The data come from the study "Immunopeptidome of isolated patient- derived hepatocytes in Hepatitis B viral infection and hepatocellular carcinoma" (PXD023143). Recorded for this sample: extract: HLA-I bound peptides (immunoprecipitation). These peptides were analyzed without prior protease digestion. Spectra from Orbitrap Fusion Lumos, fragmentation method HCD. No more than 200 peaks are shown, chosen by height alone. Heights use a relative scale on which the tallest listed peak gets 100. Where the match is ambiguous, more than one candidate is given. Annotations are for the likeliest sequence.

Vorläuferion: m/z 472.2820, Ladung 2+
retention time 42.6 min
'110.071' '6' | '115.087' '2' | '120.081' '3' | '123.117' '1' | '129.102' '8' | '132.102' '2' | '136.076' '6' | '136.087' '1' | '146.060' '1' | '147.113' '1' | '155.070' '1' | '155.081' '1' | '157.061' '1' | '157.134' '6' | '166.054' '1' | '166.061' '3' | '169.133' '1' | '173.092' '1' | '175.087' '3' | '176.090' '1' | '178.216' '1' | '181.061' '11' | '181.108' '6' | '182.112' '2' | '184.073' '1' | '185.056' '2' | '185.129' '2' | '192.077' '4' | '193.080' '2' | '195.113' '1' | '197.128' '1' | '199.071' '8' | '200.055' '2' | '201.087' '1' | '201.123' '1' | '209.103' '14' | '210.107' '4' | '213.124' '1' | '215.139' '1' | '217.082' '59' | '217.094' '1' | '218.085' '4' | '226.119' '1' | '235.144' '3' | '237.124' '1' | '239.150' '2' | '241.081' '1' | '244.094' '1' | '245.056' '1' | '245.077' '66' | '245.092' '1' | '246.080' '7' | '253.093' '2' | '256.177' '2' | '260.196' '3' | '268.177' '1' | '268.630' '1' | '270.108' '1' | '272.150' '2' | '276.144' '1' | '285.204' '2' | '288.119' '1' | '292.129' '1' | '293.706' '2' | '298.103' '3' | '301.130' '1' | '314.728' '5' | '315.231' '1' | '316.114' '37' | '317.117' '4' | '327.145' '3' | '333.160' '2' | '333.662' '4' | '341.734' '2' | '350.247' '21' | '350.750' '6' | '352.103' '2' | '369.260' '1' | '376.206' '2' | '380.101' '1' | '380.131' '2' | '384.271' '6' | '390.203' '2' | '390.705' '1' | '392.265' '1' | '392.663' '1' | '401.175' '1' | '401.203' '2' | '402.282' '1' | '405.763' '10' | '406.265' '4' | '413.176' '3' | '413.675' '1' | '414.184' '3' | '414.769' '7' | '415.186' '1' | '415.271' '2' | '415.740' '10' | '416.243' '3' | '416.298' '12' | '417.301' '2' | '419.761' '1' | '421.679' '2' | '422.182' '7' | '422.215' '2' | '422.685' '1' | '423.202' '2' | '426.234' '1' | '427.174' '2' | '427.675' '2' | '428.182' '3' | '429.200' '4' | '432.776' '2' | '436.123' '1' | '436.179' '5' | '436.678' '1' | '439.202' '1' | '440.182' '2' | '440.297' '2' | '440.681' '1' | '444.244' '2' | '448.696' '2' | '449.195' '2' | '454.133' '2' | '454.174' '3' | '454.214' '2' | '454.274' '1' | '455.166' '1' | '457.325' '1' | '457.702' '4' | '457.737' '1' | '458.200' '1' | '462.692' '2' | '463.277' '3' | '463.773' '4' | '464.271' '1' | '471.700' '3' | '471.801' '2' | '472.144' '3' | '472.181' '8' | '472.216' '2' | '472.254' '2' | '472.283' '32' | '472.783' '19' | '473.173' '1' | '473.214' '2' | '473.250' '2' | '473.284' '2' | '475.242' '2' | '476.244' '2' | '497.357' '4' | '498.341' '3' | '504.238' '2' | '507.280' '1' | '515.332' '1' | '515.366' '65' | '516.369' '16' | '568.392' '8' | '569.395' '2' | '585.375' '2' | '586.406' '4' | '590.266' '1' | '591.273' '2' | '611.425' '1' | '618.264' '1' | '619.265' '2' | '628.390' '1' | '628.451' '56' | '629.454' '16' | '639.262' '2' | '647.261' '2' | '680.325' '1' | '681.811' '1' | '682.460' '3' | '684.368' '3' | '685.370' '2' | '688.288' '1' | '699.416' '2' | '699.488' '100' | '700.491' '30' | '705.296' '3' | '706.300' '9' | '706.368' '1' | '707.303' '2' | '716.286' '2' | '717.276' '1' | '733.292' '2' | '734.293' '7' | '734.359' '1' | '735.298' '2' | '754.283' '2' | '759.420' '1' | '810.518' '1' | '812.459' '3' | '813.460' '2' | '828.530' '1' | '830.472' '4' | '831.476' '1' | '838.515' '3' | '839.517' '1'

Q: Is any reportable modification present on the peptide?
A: Nope.

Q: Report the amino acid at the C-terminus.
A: Leucine or isoleucine, written L/I.

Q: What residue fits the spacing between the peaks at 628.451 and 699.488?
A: The peaks are 71.037 apart, matching alanine (A) with residue mass 71.037.

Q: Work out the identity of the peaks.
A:
  132.102 y1 +L
  260.196 y2 +K
  416.298 y3 +R
  515.366 y4 +V
  628.451 y5 +I
  314.728 y5^2
  699.488 y6 +A
  350.247 y6^2
  828.530 y7 +E
  414.769 y7^2
  245.077 b2 +DE
  316.114 b3 +A
  429.200 b4 +I
  684.368 b6 +VR
  812.459 b7 +K
  497.357 y4-H2O
  498.341 y4-NH3
  611.425 y5-NH3
  682.460 y6-NH3
  341.734 y6-NH3^2
  810.518 y7-H2O
  405.763 y7-H2O^2
  298.103 b3-H2O
  217.082 a2
  288.119 a3
  401.203 a4
  463.277 prec-H2O^2
  463.773 prec-NH3^2
  472.283 prec^2
  157.134 internal-AI-CO
  173.092 internal-EA-CO
  185.129 internal-AI
  201.087 internal-EA
  256.177 internal-VR
  285.204 internal-RK
  369.260 internal-IVR
  384.271 internal-VRK
  440.297 internal-AIVR
  218.085 a2 isotope
  246.080 b2 isotope
  315.231 y5^2 isotope
  317.117 b3 isotope
  350.750 y6^2 isotope
  406.265 y7-H2O^2 isotope
  415.271 y7^2 isotope
  417.301 y3 isotope
  464.271 prec-NH3^2 isotope
  472.783 prec^2 isotope
  516.369 y4 isotope
  629.454 y5 isotope
  685.370 b6 isotope
  700.491 y6 isotope
  813.460 b7 isotope

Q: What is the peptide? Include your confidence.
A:
#1 DEAIVRKL 0.99

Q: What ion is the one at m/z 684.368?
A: At m/z 684.368 the ion is b6, which denotes the first 6 residues (DEAIVR), charge 1+.

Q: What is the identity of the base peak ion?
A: m/z 699.488 is y6: the last 6 residues (AIVRKL), charge 1+.

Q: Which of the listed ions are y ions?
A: y1, y2, y3, y4, y5, y6 and y7.